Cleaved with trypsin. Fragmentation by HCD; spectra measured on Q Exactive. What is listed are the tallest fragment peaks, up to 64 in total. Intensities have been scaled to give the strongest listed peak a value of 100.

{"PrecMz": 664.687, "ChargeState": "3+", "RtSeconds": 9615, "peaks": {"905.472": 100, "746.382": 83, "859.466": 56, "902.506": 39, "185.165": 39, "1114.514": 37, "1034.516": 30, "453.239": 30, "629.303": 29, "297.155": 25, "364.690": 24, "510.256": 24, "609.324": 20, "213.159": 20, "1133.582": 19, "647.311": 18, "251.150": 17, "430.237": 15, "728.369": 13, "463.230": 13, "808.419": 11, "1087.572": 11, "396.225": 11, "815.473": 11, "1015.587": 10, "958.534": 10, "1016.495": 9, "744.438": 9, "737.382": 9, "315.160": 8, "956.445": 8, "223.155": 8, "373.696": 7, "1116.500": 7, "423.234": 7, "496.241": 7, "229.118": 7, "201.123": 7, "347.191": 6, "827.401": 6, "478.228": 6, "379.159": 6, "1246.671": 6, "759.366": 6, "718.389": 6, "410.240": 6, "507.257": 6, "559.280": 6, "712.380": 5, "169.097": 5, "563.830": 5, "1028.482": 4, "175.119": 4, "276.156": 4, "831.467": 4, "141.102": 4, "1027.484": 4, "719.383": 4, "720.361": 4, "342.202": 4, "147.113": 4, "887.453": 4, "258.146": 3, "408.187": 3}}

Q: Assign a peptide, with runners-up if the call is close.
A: HLPDPSVLVEPAQVYAEK [0.99]

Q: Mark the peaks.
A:
mz,ion
905.472,y8
746.382,b7
859.466,b8
185.165,internal-VL-CO
1034.516,y9
453.239,y8++
629.303,b6-H2O
297.155,internal-PAQ
364.690,b7-H2O++
510.256,y4
609.324,y5
213.159,internal-VL
1133.582,y10
647.311,b6
251.150,b2
430.237,b8++
728.369,b7-H2O
463.230,b4
808.419,y7
1087.572,b10
396.225,internal-PAQV
958.534,b9
1016.495,y9-H2O
737.382,y6
223.155,a2
373.696,b7++
496.241,internal-PDPSV
229.118,internal-VE
201.123,internal-VE-CO
347.191,y3
1246.671,y11
718.389,a7
169.097,internal-PA
276.156,y2
831.467,a8
141.102,internal-PA-CO
720.361,y6-NH3
342.202,internal-LVE
147.113,y1
887.453,y8-H2O
258.146,y2-H2O

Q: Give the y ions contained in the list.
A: y1, y2, y3, y4, y5, y6, y7, y8, y9, y10 and y11.